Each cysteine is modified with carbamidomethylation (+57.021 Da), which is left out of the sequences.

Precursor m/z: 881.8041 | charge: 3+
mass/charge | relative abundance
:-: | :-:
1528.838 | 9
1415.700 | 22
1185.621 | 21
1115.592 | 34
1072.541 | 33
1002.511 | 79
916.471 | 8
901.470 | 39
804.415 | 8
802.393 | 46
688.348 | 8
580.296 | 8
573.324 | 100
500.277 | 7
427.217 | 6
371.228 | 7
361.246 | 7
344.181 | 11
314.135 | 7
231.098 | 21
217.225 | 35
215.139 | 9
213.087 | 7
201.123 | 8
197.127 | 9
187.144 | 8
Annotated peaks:
y3	361.246
y5	573.324
y6	688.348
y7	802.393
y8	901.470
y9	1002.511
y10	1115.592
b4	371.228
b5	500.277
b10	1072.541
b11	1185.621
b13	1415.700
b14	1528.838
int IT-CO	187.144
int IT-H2O	197.127
int VT	201.123
int DP	213.087
int IT	215.139
int TE	231.098
int PDT	314.135
int TEL	344.181
int PDTL	427.217
Likeliest peptide: LGVTELSDKEITELITVNDPDTLK (almost certain)
Mods: none; Precursor mass error: +0.1 ppm; Matched intensity: 89%; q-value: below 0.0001; Protein: CitMHS family transporter (IGS65_003165, A0AAX1K4B4)

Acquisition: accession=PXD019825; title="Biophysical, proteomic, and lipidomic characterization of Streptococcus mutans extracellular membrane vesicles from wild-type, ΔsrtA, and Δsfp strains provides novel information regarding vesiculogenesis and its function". The sample comes from Streptococcus mutans serotype C. Enzyme: trypsin. Acquisition was done on Q Exactive HF.